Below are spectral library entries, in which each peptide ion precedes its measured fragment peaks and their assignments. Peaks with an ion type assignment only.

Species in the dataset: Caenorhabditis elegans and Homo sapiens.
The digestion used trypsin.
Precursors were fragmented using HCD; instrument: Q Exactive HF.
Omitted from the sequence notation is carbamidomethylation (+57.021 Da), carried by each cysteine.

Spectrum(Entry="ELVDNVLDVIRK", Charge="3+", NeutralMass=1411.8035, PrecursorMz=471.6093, mz_values=[102.055,129.102,130.086,147.113,186.124,187.110,214.118,215.103,215.139,225.124,230.077,243.133,303.215,329.146,372.242,416.298,478.800,515.367,536.313,585.851,630.394,743.478,842.548], intensity_values=[153,173,164,269,282,160,132,223,663,160,885,145,110,562,117,188,121,366,312,110,896,1000,133], assignment=["a1","y1-H2O","y1-NH3","y1","int(NV-CO)","int(VD-CO)","int(NV)","int(VD)","a2","b2-H2O","int(DN)","b2","y2","int(VDN)","y6²⁺","y3","y8²⁺","y4","y9²⁺","y10²⁺","y5","y6","y7"])
Assignment confidence: almost certain